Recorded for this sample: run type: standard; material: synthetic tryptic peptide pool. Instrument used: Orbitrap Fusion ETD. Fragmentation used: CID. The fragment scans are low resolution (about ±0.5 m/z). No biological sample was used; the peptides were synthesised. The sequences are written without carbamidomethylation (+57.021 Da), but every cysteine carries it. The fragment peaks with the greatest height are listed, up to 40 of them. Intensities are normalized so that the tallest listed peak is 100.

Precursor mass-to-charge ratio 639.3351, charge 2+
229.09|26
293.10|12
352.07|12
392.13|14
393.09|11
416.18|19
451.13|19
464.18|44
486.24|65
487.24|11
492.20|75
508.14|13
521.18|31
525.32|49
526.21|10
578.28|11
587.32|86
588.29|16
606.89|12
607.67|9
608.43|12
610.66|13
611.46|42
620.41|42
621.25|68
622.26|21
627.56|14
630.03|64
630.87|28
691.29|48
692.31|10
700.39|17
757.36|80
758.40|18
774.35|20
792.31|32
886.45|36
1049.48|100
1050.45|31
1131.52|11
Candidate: VEYEGITPELK
Match probability: 0.99
Mods: none
Elemental formula: C58H92N12O20
Mass error: +0.4 ppm
Precursor neutral mass: 1276.656 Da
Interpreted peaks: y9 (1049.48); y5 (587.32); y7 (757.36); y4 (486.24); precursor-H2O^2 (630.03); y9^2 (525.32); b6 (691.29); y8 (886.45); b7 (792.31); b4 (521.18); y9 isotope (1050.45); b2 (229.09); b7-H2O (774.35); y7 isotope (758.40); y6 (700.39); y5 isotope (588.29); b3 (392.13); b5 (578.28); y4 isotope (487.24); b10 (1131.52); b6 isotope (692.31)